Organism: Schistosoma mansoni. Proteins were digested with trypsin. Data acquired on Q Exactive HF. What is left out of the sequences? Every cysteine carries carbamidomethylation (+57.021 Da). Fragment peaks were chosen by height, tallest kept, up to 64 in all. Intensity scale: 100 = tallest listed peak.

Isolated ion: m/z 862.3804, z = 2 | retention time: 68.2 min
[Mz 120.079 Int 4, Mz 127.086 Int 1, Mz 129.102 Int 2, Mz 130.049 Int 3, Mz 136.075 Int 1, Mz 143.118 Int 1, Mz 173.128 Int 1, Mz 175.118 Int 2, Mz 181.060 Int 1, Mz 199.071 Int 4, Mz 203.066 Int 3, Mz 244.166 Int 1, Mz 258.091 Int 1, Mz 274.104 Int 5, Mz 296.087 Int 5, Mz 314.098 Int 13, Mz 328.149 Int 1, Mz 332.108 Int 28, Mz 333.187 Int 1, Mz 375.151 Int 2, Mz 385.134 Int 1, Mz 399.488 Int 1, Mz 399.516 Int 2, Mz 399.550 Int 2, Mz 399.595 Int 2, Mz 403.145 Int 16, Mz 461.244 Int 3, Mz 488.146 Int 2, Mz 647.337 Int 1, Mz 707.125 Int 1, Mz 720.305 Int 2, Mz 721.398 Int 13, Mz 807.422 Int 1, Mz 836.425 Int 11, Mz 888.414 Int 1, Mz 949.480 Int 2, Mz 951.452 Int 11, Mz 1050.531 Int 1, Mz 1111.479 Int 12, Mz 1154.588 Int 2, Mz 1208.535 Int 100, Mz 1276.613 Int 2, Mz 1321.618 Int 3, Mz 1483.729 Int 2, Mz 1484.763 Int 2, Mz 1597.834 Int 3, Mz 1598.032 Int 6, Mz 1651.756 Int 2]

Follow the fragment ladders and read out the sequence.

Neutral mass 1722.746 Da (precursor m/z 862.3804, 2+).

Here is the y series, read from the C-terminus and starting from water plus a proton (19.018):
y1 175.118: +156.100 = R
y3 333.187: +158.069 = a gap, perhaps A + S, or G + T
y4 461.244: +128.057 = Q
y6 721.398: +260.154 = a gap, perhaps F + L/I
y7 836.425: +115.027 = D
y8 951.452: +115.027 = D
y9 1111.479: +160.027 = C(+57.02)
y10 1208.535: +97.056 = P
y11 1321.618: +113.083 = L/I
From the final y ion to the whole peptide (MH+): 402.14 = an unread stretch

The b series goes from the N-terminus, and its starting value is a proton (1.007):
b1 130.049: +129.042 = perhaps E
b3 332.108: +202.059 = a gap, perhaps A + M, or D + S
b4 403.145: +71.037 = A

Reading, N- to C-terminus: (129.042 Da)(202.059 Da)ALPCDD(260.154 Da)Q(158.069 Da)R (unresolved stretches are given as masses). L stands for leucine or isoleucine, which have the same mass.

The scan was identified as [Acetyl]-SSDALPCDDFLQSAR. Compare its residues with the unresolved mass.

Gap 129.042 -> [Acetyl]-S (129.043)
Gap 202.059 -> SD (202.059)
Gap 260.154 -> FL (260.152)
Gap 158.069 -> SA (158.069)
Its calculated mass is 1722.752 Da, and the precursor gives 1722.746.

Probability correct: 99%
Peak identities: 1208.535 -> y10 | 332.108 -> b3 | 403.145 -> b4 | 314.098 -> b3-18 | 721.398 -> y6 | 1111.479 -> y9 | 836.425 -> y7 | 951.452 -> y8 | 274.104 -> internal SDA | 120.079 -> imm. F | 199.071 -> b2-18 | 1321.618 -> y11 | 203.066 -> internal SD | 130.049 -> b1 | 461.244 -> y4 | 175.118 -> y1 | 488.146 -> internal PCDD | 375.151 -> a4 | 333.187 -> y3 | 385.134 -> b4-18 | 258.091 -> internal PC